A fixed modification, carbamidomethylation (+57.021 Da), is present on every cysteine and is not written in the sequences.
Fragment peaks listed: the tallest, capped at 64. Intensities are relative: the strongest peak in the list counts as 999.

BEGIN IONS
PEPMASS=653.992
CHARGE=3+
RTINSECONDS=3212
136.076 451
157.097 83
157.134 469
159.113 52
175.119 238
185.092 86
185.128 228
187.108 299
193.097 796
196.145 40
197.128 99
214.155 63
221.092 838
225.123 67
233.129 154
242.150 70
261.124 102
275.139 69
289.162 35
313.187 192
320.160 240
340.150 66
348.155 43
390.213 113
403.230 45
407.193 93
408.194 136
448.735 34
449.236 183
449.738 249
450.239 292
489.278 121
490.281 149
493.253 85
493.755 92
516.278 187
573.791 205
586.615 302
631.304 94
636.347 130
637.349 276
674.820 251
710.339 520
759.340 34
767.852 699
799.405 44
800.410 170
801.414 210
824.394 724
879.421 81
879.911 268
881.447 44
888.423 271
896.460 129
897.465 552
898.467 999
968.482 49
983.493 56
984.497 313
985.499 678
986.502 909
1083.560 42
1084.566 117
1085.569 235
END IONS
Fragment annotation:
- y(1) +R, 175.119
- y(3) +VE, 403.230
- y(8)(2+), 516.278
- y(9)(2+) +D, 573.791
- y(10)(2+) +D, 631.304
- y(11)(2+) +S, 674.820
- y(12)(2+) +A, 710.339
- y(13)(2+) +D, 767.852
- y(14)(2+) +L, 824.394
- y(15)(2+) +Q, 888.423
- b(2) +AL, 185.128
- b(3) +Q, 313.187
- y(6)-H2O, 799.405
- y(13)-NH3(2+), 759.340
- y(15)-H2O(2+), 879.421
- y(15)-NH3(2+), 879.911
- a(2), 157.134
Best candidate: ALQLDASDDTLREEVER
Confidence: very high, 99%
Next best: none close
Modified residues: none; Monoisotopic mass: 1958.9545 Da; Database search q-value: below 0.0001; Protein match: Adventurous gliding motility protein AgmK (agmK, Q1D2V1); Residues: 2553-2569; Residues whose order the peaks leave open: A1-L2, T10-E14, V15-E16

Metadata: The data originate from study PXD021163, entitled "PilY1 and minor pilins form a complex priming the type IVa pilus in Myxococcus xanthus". Species of origin: Myxococcus xanthus DK 1622. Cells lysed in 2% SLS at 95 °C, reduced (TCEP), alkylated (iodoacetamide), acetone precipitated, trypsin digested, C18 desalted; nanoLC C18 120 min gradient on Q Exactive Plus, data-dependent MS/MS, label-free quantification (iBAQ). Digestion of the proteins employed trypsin.